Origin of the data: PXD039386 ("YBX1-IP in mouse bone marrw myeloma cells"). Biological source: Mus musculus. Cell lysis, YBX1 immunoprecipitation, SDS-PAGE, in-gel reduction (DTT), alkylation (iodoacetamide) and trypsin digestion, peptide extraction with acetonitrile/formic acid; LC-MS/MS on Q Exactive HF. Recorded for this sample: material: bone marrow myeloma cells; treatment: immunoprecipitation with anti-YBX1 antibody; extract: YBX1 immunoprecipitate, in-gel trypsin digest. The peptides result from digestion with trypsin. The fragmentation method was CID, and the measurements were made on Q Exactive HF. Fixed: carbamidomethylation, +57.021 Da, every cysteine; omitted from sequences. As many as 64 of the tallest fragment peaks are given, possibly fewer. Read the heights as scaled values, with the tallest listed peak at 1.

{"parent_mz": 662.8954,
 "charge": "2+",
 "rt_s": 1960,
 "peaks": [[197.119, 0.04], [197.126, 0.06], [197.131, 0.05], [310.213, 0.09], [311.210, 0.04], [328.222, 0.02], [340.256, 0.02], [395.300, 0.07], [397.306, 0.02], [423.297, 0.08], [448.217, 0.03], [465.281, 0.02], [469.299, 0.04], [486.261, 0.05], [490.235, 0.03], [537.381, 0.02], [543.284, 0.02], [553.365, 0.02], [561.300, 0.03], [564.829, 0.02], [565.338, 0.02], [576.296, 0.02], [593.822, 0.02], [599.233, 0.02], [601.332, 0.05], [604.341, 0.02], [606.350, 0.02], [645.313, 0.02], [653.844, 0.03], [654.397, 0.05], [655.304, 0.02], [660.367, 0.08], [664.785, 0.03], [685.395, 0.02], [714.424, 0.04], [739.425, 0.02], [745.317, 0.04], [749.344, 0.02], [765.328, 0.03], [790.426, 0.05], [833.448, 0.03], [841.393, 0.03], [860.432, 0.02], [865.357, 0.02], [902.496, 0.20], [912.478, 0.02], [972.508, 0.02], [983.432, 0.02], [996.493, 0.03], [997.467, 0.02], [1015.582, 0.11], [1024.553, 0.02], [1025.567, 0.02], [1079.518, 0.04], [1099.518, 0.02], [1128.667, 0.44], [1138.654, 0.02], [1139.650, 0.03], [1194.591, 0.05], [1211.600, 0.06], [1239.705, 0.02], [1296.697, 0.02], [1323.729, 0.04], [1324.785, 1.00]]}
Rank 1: unidentified